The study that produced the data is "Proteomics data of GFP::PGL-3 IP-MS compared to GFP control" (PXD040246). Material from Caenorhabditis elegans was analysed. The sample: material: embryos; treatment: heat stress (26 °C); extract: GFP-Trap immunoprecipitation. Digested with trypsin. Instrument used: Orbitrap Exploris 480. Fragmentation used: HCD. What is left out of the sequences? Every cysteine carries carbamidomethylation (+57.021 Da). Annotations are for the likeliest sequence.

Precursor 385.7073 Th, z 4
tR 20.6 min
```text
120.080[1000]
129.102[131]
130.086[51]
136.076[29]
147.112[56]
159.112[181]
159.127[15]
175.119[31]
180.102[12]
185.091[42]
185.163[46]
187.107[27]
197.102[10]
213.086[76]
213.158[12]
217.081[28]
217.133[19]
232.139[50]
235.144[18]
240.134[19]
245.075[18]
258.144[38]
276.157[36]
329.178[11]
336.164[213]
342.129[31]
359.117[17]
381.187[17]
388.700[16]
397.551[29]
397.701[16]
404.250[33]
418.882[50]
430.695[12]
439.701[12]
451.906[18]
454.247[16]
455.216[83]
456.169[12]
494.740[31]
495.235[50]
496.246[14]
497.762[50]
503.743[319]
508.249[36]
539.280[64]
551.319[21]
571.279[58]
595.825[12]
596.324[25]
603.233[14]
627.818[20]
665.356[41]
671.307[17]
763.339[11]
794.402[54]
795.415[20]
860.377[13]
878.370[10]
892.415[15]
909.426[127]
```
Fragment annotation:
175.12: y1 +R
232.14: y2 +G
329.18: y6++
454.25: y8++ +HL
497.76: y9++ +S
571.28: y10++ +M[Oxidation]
381.19: y10+++
627.82: y11++ +L
418.88: y11+++
451.91: y12+++ +V
187.11: b2 +SV
539.28: y10-CH4SO++
595.83: y11-CH4SO++
159.11: a2
Putative peptide: SVVLM[Oxidation]SHLGRPDGR 90%
Calculated monoisotopic mass: 1538.7987 Da
Bond coverage: 8 of 13